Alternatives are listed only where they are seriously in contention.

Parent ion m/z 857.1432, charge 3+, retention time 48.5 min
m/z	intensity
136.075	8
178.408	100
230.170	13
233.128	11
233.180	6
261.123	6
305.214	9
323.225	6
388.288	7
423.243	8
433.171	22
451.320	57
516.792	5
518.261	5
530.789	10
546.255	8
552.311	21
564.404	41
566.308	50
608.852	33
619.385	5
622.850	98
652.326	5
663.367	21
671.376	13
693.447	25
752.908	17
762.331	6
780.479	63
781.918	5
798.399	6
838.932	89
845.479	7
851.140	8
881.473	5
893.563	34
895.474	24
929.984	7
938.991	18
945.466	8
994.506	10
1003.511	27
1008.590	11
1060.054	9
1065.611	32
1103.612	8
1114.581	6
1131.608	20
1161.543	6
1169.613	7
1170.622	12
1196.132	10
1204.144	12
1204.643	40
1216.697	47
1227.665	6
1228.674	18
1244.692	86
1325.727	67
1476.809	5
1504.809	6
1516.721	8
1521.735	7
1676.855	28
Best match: (tmtpro)-ASRPESQALPYGDISELK(tmtpro), probability 0.99
Precursor mass error: +1.3 ppm; Matched intensity: 76%; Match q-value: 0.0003; Protein: N-acetylgalactosaminyltransferase 7 (GALNT7, Q86SF2); Residues: 482-499; Organism: Homo sapiens; Termini: one end was not made by the enzyme; Order taken from the database: A1-R3, P4-E5, S6-Q7
Interpreted peaks: [(136.075, "imm(Y)"), (233.128, "internal PY-28"), (261.123, "internal PY"), (305.214, "tag ion"), (423.243, "b5^2+"), (433.171, "internal PYGD"), (451.320, "y1"), (530.789, "b7^2+"), (546.255, "internal PYGDI"), (564.404, "y2"), (566.308, "b8^2+"), (619.385, "b3"), (622.850, "b9^2+"), (663.367, "y9^2+"), (671.376, "b10^2+"), (693.447, "y3"), (752.908, "b11^2+"), (780.479, "y4"), (838.932, "b13^2+"), (845.479, "b5"), (851.140, "precursor-18^3+"), (893.563, "y5"), (895.474, "b14^2+"), (929.984, "b15-18^2+"), (938.991, "b15^2+"), (994.506, "b16-18^2+"), (1003.511, "b16^2+"), (1008.590, "y6"), (1060.054, "b17^2+"), (1065.611, "y7"), (1103.612, "a8"), (1114.581, "b8-17"), (1131.608, "b8"), (1216.697, "a9"), (1227.665, "b9-17"), (1228.674, "y8"), (1244.692, "b9"), (1325.727, "y9"), (1476.809, "a11"), (1504.809, "b11"), (1676.855, "b13")]

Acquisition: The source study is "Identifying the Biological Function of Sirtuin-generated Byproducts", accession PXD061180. Organism(s): Homo sapiens. Conditions of this sample: strain: HCT116; material: cell lysate; extract: soluble fraction after 48-58 °C heat gradient; multiplexed treatments: water control, O-acetyl-ADP-ribose, ADP-ribose, nicotinamide, NAD, AMP (1 mM each). The digestion used trypsin. Tandem mass spectra were obtained on Orbitrap Fusion Lumos by means of HCD fragmentation.